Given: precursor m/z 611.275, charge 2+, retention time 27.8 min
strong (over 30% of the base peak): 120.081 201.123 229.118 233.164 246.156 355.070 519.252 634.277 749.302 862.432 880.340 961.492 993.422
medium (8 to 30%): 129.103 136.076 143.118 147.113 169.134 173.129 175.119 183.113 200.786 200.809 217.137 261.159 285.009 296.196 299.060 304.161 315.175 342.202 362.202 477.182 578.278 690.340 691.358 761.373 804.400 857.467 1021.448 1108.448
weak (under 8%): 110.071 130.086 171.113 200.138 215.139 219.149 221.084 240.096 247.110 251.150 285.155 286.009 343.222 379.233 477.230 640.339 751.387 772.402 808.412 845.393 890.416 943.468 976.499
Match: LDLMDDGTDAR, confident
Share of listed intensity explained: 46%; Bond coverage: 8 of 10; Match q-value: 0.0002; Precursor neutral mass: 1220.535 Da; Residues the ladder does not order: G7-D9
Assigned peaks: 749.302 y7 | 246.156 y2 | 880.340 y8 | 519.252 y5 | 634.277 y6 | 229.118 b2 | 993.422 y9 | 201.123 a2 | 175.119 y1 | 1108.448 y10 | 342.202 b3
Likely co-fragmented peptide: IFVGNLTDNTK/2 at m/z 611.33, with 147.113 y1 | 261.159 b2 | 362.202 y3 | 477.230 y4 | 578.278 y5 | 691.358 y6 | 961.492 y9

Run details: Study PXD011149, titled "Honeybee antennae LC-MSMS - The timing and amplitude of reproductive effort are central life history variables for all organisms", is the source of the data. Derived from Apis mellifera. Proteins were digested with trypsin. MS used: Q Exactive.